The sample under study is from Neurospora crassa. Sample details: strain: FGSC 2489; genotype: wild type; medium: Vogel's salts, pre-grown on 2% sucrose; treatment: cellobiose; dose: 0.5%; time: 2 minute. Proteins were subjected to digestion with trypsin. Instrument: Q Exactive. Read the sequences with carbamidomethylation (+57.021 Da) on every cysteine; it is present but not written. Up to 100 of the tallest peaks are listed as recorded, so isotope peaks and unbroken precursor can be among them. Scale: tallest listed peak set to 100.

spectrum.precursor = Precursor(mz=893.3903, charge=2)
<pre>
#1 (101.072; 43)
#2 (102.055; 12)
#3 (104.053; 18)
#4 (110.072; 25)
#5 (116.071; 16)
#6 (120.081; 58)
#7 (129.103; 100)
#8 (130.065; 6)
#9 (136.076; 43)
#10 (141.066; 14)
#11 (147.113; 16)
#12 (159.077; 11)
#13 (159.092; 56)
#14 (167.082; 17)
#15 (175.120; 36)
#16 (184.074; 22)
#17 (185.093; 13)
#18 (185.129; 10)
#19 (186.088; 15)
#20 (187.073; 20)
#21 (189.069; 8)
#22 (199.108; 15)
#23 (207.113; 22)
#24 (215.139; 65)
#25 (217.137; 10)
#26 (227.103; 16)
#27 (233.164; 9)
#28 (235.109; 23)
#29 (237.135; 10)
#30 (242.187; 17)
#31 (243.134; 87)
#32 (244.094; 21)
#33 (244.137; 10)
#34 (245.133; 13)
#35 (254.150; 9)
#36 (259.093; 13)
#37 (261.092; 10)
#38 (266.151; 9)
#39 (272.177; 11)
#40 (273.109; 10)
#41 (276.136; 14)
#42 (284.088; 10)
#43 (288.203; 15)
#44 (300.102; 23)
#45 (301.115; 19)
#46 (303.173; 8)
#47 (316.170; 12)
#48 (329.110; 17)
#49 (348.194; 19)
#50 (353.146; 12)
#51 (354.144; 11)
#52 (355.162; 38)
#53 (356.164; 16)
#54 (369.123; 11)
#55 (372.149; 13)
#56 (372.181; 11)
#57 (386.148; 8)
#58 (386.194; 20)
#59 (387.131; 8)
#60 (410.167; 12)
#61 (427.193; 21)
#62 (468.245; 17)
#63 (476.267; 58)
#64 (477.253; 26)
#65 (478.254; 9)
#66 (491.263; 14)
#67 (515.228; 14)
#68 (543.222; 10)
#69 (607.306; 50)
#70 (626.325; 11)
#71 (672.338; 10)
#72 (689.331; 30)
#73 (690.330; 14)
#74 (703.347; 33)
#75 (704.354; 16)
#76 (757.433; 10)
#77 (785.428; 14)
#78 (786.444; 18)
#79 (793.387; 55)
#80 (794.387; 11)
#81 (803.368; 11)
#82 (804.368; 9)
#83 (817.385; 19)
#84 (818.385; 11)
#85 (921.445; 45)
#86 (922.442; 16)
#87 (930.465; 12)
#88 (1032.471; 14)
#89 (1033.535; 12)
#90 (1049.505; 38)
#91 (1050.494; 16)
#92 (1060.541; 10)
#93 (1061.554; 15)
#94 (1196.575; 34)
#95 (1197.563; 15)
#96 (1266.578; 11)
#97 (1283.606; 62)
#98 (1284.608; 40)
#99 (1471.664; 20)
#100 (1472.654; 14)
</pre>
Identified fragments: 175.12 (y1 +R); 288.20 (y2 +L); 476.27 (y4 +GM); 607.31 (y5 +M); 793.39 (y6 +W); 921.45 (y7 +Q); 1049.51 (y8 +Q); 1196.58 (y9 +F); 1283.61 (y10 +S); 1471.66 (y12 +GM); 187.07 (b2 +AD); 372.15 (b4 +QG); 1032.47 (y8-NH3); 1266.58 (y10-NH3); 354.14 (b4-H2O); 159.08 (a2); 301.12 (DQG internal); 101.07 (imm(Q)); 104.05 (imm(M)); 120.08 (imm(F)); 159.09 (imm(W)); 794.39 (y6 isotope); 922.44 (y7 isotope); 1284.61 (y10 isotope)
Proposed peptide: ADQGMSFQQWMGMLR
Estimated probability: 90%
Modifications: none
Mass error: -7.6 ppm
Share of listed intensity explained: 36%
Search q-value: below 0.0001
Protein match: Protein transport protein sec24 (sec24, Q7S4P3)
Location: 931-945
Taxon: Neurospora crassa
Precursor neutral mass: 1784.766 Da
Residues the ladder does not order: A1-D2, G12-M13